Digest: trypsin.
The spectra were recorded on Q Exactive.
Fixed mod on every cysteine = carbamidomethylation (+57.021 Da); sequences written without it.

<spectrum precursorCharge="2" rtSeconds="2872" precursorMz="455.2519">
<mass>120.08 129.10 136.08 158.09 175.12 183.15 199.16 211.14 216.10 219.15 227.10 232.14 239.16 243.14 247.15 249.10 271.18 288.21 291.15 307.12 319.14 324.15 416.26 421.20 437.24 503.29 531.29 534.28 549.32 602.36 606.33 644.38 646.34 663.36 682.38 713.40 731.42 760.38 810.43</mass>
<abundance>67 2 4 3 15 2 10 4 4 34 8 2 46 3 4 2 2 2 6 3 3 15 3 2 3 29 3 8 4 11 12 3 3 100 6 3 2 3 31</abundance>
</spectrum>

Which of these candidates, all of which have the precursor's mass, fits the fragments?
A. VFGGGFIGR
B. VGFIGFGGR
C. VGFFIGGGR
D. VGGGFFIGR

Candidate A. Count of matched b and y ions: 7 for A, 4 for B, 4 for C and 3 for D.

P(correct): 0.99
Peak labels: y1 +R = 175.12; y2 +G = 232.14; y5 +GFI = 549.32; y6 +G = 606.33; y7 +G = 663.36; y8 +F = 810.43; b2 +VF = 247.15; y1-NH3 = 158.09; y7-NH3 = 646.34; a2 = 219.15; internal FGGG = 319.14; imm(F) = 120.08
Further peaks fit a co-eluting peptide: WHPLPEVSQLR (3+), giving y2 = 288.21; b2 = 324.15; y3 = 416.26; b3 = 421.20; y4 = 503.29; b4 = 534.28; y5 = 602.36; b6 = 760.38